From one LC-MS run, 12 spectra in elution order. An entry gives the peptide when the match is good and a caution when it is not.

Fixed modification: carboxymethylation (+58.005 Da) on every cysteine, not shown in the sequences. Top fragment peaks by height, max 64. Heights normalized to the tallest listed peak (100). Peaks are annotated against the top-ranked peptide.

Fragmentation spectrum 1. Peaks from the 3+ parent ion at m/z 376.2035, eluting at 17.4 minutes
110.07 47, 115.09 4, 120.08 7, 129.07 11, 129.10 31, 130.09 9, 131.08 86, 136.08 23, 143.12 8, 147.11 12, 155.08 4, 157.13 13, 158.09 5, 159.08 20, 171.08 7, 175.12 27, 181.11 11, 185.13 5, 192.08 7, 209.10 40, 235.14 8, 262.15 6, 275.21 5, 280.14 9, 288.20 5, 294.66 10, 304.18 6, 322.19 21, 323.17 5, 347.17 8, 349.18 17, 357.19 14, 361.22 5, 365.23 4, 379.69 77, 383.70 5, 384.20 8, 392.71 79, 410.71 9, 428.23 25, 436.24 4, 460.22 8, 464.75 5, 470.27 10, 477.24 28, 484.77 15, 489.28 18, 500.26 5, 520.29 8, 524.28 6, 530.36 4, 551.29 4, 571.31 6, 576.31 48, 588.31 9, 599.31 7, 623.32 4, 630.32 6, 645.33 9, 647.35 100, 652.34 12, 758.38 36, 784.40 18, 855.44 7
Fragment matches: 110.07 (imm. H) | 131.08 (a2) | 157.13 (internal-AL-CO) | 158.09 (y1-NH3) | 159.08 (b2) | 175.12 (y1) | 181.11 (internal-AH-CO) | 185.13 (internal-AL) | 209.10 (internal-AH) | 262.15 (y2) | 280.14 (internal-AHA) | 322.19 (internal-LAH) | 349.18 (y3) | 383.70 (y7-H2O++) | 384.20 (y7-NH3++) | 392.71 (y7++) | 428.23 (y8++) | 460.22 (y4-NH3) | 477.24 (y4) | 484.77 (y9++) | 520.29 (y10++) | 551.29 (b6) | 576.31 (y5) | 630.32 (y6-NH3) | 647.35 (y6) | 784.40 (y7) | 855.44 (y8)
Putative IDs:
1) SALAHAVQSSR, probability 0.99
Formula: C46H79N17O16; Order taken from the database: none

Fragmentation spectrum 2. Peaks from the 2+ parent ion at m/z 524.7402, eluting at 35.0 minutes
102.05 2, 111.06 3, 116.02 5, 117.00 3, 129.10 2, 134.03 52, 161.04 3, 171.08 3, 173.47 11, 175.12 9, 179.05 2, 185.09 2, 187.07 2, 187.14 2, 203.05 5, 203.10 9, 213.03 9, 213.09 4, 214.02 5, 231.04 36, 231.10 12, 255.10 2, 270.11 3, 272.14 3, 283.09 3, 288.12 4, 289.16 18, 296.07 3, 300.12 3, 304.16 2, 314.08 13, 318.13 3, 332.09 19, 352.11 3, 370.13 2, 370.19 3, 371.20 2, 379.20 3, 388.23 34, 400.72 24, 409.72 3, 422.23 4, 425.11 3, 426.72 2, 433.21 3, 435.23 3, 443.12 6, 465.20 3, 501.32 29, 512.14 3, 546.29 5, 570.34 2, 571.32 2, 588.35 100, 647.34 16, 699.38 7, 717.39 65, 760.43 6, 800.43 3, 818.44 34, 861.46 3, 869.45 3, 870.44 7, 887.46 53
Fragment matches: -
Putative IDs: unassigned

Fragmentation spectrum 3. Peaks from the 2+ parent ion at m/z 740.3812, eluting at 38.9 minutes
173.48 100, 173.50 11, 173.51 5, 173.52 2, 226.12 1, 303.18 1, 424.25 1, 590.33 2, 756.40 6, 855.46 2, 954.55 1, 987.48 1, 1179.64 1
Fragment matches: 303.18 (y2) | 590.33 (y11++) | 756.40 (y7) | 855.46 (y8) | 954.55 (y9) | 1179.64 (y11)
Putative IDs:
1) DGQPQVVPVAADQR, probability 0.90
Formula: C62H102N20O22; Order taken from the database: D1-Q3, P4-Q5, P8-D12, Q13-R14

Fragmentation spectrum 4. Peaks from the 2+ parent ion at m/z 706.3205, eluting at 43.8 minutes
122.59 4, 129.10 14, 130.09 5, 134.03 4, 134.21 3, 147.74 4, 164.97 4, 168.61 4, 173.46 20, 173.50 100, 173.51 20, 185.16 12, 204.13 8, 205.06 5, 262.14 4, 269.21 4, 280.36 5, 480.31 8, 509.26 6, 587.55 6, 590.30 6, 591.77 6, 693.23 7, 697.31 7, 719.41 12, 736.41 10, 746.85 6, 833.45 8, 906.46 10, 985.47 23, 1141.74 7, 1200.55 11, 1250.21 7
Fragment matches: 129.10 (y1-H2O) | 130.09 (y1-NH3) | 134.03 (a1) | 204.13 (y2) | 205.06 (a2) | 509.26 (y5) | 590.30 (y11++) | 693.23 (b6) | 697.31 (precursor-H2O++) | 719.41 (y7) | 833.45 (y8)
Putative IDs:
1) CAGCKNPITGFGK, probability 0.90
Formula: C59H94N16O20S2; Order taken from the database: C1-A2, G3-K5, P7-I8, T9-F11, G12-K13

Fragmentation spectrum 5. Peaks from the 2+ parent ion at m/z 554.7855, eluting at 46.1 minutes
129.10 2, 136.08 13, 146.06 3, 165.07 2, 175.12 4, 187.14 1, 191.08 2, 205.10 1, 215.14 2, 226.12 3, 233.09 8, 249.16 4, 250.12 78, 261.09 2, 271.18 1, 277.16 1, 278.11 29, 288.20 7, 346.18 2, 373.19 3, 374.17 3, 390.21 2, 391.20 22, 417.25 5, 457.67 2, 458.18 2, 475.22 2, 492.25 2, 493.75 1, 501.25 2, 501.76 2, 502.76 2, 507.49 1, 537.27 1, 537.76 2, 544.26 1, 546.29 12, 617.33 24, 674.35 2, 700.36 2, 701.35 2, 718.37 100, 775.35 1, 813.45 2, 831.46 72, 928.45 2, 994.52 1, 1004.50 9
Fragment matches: 136.08 (imm. Y) | 175.12 (y1) | 187.14 (internal-IT-CO) | 215.14 (internal-IT) | 249.16 (internal-YI-CO) | 250.12 (a2) | 261.09 (b2-NH3) | 271.18 (y2-NH3) | 277.16 (internal-YI) | 278.11 (b2) | 288.20 (y2) | 373.19 (b3-H2O) | 374.17 (b3-NH3) | 391.20 (b3) | 417.25 (y3) | 475.22 (b4-NH3) | 492.25 (b4) | 546.29 (y4) | 617.33 (y5) | 700.36 (y6-H2O) | 718.37 (y6) | 813.45 (y7-H2O) | 831.46 (y7) | 994.52 (y8)
Putative IDs:
1) NYITAEELR, probability 0.99
Formula: C48H77N13O17; Order taken from the database: none

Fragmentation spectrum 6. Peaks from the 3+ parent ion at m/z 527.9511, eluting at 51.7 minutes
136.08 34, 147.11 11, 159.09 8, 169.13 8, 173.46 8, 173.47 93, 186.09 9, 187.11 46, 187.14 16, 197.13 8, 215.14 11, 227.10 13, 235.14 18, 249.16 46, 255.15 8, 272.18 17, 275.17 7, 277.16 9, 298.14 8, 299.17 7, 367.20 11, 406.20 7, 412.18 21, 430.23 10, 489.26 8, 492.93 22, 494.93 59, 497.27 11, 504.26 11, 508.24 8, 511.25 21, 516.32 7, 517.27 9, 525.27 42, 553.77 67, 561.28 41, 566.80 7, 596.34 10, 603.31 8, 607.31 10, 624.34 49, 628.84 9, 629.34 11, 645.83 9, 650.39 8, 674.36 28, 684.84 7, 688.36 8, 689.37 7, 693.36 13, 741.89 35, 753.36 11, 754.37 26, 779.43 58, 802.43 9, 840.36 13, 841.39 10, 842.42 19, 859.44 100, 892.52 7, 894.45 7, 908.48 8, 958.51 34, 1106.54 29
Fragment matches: 136.08 (imm. Y) | 147.11 (y1) | 169.13 (a2) | 197.13 (b2) | 298.14 (internal-PEA) | 299.17 (internal-ANI) | 367.20 (y3) | 412.18 (internal-PEAN) | 430.23 (y8++) | 494.93 (y14+++) | 504.26 (y4) | 511.25 (b5) | 525.27 (internal-PEANI) | 561.28 (y5) | 596.34 (a6) | 607.31 (b6-NH3) | 624.34 (b6) | 628.84 (y12++) | 629.34 (y12++ isotope) | 674.36 (y6) | 693.36 (y13++) | 741.89 (y14++) | 842.42 (y8-NH3) | 859.44 (y8) | 908.48 (b9) | 958.51 (y9)
Putative IDs:
1) VPEANIVGQIGHGYK, probability 0.99
Formula: C71H112N20O21; Order taken from the database: A4-N5, G8-Q9, G13-Y14

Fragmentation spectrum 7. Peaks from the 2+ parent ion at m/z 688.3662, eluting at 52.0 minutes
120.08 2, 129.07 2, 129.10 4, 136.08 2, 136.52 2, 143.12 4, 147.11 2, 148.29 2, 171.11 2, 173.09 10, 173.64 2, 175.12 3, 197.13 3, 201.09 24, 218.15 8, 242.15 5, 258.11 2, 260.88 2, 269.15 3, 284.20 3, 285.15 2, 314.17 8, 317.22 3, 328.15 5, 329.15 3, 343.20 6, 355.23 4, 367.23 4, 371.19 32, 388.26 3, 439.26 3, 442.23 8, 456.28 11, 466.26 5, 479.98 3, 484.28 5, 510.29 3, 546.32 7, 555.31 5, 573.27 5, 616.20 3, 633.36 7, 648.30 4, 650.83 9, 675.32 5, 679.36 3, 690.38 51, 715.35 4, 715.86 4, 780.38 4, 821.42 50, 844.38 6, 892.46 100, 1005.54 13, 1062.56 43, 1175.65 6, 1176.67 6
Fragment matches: 129.10 (y1-H2O) | 143.12 (internal-IG-CO) | 147.11 (y1) | 171.11 (internal-IG) | 173.09 (a2) | 201.09 (b2) | 218.15 (y2) | 242.15 (internal-GIA) | 284.20 (internal-IGI) | 314.17 (b3) | 317.22 (y3) | 343.20 (a4) | 355.23 (internal-IGIA) | 371.19 (b4) | 388.26 (y4) | 456.28 (a5) | 466.26 (b5-H2O) | 484.28 (b5) | 546.32 (y6) | 555.31 (b6) | 633.36 (y7) | 679.36 (precursor-H2O++) | 690.38 (y8) | 821.42 (y9) | 892.46 (y10) | 1005.54 (y11) | 1062.56 (y12) | 1175.65 (y13)
Putative IDs:
1) AEIGIAMGSGTAVAK, probability 0.99
Formula: C58H102N16O20S; Order taken from the database: A1-E2, G10-T11

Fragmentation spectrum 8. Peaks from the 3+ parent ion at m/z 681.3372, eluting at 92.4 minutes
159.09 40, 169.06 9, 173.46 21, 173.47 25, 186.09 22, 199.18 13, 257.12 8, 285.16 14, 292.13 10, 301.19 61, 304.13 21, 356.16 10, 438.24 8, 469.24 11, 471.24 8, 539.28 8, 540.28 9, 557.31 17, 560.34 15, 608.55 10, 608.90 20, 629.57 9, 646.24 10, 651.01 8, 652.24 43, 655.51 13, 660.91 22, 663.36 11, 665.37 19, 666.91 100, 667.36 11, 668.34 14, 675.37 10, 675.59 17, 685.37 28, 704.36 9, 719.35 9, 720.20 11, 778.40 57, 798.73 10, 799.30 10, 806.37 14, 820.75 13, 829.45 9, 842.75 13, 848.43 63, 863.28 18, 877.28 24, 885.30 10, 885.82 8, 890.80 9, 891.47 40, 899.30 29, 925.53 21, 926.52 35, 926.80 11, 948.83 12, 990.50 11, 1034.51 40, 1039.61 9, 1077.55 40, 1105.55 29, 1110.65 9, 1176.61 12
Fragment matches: 159.09 (imm. W) | 301.19 (y3) | 356.16 (b4-H2O) | 469.24 (b5-H2O) | 540.28 (y5-NH3) | 557.31 (y5) | 668.34 (y6-NH3) | 685.37 (y6) | 806.37 (b8-H2O) | 848.43 (y7) | 990.50 (b10-H2O) | 1034.51 (y8) | 1105.55 (y9)
Putative IDs:
1) ASQSISSYLAWYQQQPGK, probability 0.90
Formula: C92H136N24O29; Order taken from the database: A1-L9, P16-K18

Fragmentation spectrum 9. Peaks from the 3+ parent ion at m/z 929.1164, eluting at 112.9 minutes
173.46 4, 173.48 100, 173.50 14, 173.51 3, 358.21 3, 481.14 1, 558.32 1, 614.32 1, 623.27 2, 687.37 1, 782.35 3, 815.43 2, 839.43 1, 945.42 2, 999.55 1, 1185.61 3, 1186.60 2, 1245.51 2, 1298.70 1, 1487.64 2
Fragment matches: 358.21 (y4) | 558.32 (y6) | 623.27 (b11++) | 687.37 (y7) | 782.35 (b7) | 815.43 (y8) | 945.42 (b8) | 999.55 (y10) | 1185.61 (y12) | 1245.51 (b11) | 1298.70 (y13) | 1487.64 (b13)
Putative IDs:
1) HIDCAAIYGNELEIGEALQETVGPGK, probability 0.90
Formula: C120H189N31O43S; Order taken from the database: H1-I7, G9-E11, L12-E13, G15-E16, A17-L18, T21-V22, G23-K26

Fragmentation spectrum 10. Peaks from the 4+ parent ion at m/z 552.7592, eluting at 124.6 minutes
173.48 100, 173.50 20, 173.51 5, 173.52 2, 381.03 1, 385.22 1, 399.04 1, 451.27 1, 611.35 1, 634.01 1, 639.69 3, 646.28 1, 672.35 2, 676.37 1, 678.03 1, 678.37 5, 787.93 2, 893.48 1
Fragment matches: -
Putative IDs: unidentified

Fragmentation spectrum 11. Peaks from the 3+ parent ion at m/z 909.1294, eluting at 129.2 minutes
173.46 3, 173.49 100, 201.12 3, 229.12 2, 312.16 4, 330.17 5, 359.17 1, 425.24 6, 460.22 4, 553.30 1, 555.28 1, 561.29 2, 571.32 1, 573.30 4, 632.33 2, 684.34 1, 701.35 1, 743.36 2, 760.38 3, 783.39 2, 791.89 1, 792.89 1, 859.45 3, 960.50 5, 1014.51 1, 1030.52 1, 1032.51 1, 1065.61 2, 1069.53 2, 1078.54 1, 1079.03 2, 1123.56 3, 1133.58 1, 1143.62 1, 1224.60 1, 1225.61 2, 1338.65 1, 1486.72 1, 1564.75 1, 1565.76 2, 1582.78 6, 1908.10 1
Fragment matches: 201.12 (a2) | 229.12 (b2) | 312.16 (b3-H2O) | 330.17 (b3) | 359.17 (internal-PFN) | 425.24 (b4-H2O) | 460.22 (internal-QPSF) | 553.30 (b5-H2O) | 561.29 (y5) | 573.30 (internal-PSFQL) | 632.33 (y6) | 743.36 (y13++) | 760.38 (y7) | 783.39 (y14-NH3++) | 791.89 (y14++) | 859.45 (y8) | 960.50 (y9) | 1030.52 (b9) | 1069.53 (y19-NH3++) | 1123.56 (y10) | 1143.62 (b10) | 1224.60 (y11) | 1225.61 (y11 isotope) | 1338.65 (y12) | 1564.75 (y14-H2O) | 1565.76 (y14-NH3) | 1582.78 (y14)
Putative IDs:
1) DLTIQPSFQLPFNTYTVQAGEDLK, probability 0.99
Formula: C124H189N29O40; Order taken from the database: D1-L2, I4-Q9, G20-K24

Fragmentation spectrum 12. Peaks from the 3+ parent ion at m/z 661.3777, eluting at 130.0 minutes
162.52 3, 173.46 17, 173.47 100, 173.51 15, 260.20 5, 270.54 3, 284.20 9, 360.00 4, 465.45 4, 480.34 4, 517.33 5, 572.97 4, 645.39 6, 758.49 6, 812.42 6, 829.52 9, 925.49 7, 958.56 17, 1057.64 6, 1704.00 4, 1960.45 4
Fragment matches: 260.20 (y2) | 284.20 (b3) | 517.33 (y5) | 645.39 (y6) | 758.49 (y7) | 812.42 (b8) | 829.52 (y8) | 925.49 (b9) | 958.56 (y9) | 1057.64 (y10)
Putative IDs:
1) GLLVDQDALVEALQTGVIK, probability 0.99
Formula: C88H152N22O29; Order taken from the database: G1-L3, V4-A8, T15-V17, I18-K19

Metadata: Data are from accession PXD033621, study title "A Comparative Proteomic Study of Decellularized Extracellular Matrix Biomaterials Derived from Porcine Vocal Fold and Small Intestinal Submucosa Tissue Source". Organism: Sus scrofa. The study compares the proteomes of decellularized extracellular matrix (dECM) biomaterials from two porcine tissue sources. Native vocal fold tissue, vocal fold dECM, and a commercial small intestinal submucosa dECM were each analysed in six runs. Enzyme used for proteolysis: trypsin. Mass spectrometer used: Orbitrap Fusion.